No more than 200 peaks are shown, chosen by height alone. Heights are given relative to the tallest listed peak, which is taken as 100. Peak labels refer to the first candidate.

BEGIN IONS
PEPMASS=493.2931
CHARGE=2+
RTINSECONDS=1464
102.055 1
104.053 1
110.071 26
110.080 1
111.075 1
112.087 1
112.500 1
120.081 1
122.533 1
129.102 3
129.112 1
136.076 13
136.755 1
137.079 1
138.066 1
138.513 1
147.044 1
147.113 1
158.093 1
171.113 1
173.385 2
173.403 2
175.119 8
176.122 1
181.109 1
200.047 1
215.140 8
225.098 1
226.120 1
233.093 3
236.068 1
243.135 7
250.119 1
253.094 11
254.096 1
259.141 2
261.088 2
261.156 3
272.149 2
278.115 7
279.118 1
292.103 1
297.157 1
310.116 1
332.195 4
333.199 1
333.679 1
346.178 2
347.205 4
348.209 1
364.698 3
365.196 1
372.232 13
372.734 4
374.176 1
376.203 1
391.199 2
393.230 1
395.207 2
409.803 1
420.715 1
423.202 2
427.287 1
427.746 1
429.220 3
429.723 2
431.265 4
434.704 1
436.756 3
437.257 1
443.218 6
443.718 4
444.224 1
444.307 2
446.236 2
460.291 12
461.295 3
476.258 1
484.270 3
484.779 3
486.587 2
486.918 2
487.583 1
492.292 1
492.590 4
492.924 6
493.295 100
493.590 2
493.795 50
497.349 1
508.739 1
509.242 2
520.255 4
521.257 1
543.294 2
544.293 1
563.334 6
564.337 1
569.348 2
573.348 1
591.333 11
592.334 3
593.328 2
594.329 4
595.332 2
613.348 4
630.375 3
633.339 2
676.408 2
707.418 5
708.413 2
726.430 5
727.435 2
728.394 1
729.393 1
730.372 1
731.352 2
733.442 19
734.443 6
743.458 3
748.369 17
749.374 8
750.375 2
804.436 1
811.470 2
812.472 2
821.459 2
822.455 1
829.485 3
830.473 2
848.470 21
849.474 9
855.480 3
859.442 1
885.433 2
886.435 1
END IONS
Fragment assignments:
m/z 175.119: y1 +R
m/z 444.307: y3 +LR
m/z 573.348: y4 +E
m/z 630.375: y5 +G
m/z 743.458: y6 +L
m/z 372.232: y6²⁺
m/z 436.756: y7²⁺ +E
m/z 243.135: b2 +LE
m/z 811.470: b7
m/z 158.093: y1-NH3
m/z 427.287: y3-NH3
m/z 613.348: y5-NH3
m/z 726.430: y6-NH3
m/z 855.480: y7-NH3
m/z 427.746: y7-H2O²⁺
m/z 215.140: a2
m/z 484.779: prec-NH3²⁺
m/z 493.295: prec²⁺
m/z 102.055: immonium E
m/z 112.087: immonium R-NH3
m/z 176.122: y1 M+1
m/z 372.734: y6²⁺ M+1
m/z 437.257: y7²⁺ M+1
m/z 493.795: prec²⁺ M+1
m/z 727.435: y6-NH3 M+1
m/z 812.472: b7 M+1
Peptide matches:
1. LELGELRR, probability 98%
Explained intensity: 40% | Backbone bonds with an ion: 6 of 7 | Protein match: Uncharacterized protein (FEAC_18150, A0A0D8FT46) | Residues: 273-280 | Organism: Ferrimicrobium acidiphilum | Residues the ladder does not order: L6-R7
Probably co-isolated: HDGIAVFAR [z=2] - b2 253.094, b3 310.116, y3 393.230, b4 423.202, y4 492.292, y5 563.334, y7 733.442, y8 848.470

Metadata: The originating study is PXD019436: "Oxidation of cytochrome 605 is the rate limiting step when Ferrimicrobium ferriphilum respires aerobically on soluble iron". Source species: Ferrimicrobium acidiphilum DSM 19497. Sample conditions: run type: fraction series; strain: DSM 19497; material: cells; fraction: basic reverse phase fraction 08. Digestion of the proteins employed trypsin. MS2 spectra: HCD, acquired on Orbitrap Fusion.